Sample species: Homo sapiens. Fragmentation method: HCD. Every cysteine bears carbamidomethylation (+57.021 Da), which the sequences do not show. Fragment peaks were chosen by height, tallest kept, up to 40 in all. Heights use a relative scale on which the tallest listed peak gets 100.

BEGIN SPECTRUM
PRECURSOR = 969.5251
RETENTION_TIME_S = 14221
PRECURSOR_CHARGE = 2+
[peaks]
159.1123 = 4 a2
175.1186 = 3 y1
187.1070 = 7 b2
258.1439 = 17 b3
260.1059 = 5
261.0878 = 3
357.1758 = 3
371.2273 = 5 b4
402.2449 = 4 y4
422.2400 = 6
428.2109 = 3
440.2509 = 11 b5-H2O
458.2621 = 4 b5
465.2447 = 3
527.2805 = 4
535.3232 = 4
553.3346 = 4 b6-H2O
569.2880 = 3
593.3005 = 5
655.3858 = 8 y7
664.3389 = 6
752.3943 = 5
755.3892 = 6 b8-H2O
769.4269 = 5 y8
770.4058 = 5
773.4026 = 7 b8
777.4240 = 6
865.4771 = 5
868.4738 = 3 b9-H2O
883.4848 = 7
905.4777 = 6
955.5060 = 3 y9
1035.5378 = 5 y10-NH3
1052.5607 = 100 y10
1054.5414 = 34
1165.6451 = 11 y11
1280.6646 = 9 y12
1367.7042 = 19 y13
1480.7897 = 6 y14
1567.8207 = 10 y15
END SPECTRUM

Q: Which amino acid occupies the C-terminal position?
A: Residue: arginine (R).

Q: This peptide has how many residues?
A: 19 residues long.

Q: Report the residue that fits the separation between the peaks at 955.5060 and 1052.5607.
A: gap=97.0547; residue=proline (P); residue mass=97.0528

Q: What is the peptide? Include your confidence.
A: SVALSLSDIPWNGPVGAVR (high)

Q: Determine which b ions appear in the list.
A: b2, b3, b4, b5 and b8.

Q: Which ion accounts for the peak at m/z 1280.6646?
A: The peak at m/z 1280.6646 comes from y12, that is, the last 12 residues (DIPWNGPVGAVR), charge 1+.

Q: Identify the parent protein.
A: Polyribonucleotide nucleotidyltransferase 1, mitochondrial (PNPT1, Q8TCS8), residues 174 to 192.

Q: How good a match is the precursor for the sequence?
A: Against the calculated m/z of 969.5258, the error is -0.7 ppm.